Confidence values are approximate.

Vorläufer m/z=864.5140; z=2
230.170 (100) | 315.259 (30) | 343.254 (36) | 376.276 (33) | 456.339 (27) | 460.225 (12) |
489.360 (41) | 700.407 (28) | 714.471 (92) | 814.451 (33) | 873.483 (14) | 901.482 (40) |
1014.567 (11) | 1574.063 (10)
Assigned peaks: 376.276 -> y1, 489.360 -> y2, 714.471 -> y4, 343.254 -> b1, 456.339 -> b2, 700.407 -> b4, 814.451 -> b5, 901.482 -> b6, 1014.567 -> b7, 315.259 -> a1, 873.483 -> a6, 230.170 -> tag ion
Hits:
1) [+229.1629]-ILEDNSIPQIK[+229.1629] (confidence 99%)
Molecular formula: C72[13C]8H136N16[15N]2O23
Calculated monoisotopic mass: 1727.0235 Da
Error: -5.8 ppm
Intensity explained: 96%
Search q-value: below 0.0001
Organism: Danio rerio
Measured neutral mass: 1727.013 Da
Residues the ladder does not order: E3-D4, P8-Q9

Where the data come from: Sample species: Danio rerio. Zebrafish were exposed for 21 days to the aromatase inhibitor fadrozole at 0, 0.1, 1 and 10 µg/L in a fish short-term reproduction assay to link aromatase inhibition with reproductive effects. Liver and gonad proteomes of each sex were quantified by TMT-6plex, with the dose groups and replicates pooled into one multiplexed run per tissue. Tissue homogenized in urea/thiourea/CHAPS/TEAB; TCEP reduction, iodoacetamide alkylation, overnight trypsin digestion; TMT-6plex labelling and pooling; nanoLC gradient 5–95% acetonitrile, data-dependent acquisition on Q Exactive. Experimental condition: material: testis; time: 21 days exposure. The peptides result from digestion with trypsin. Recorded on Q Exactive.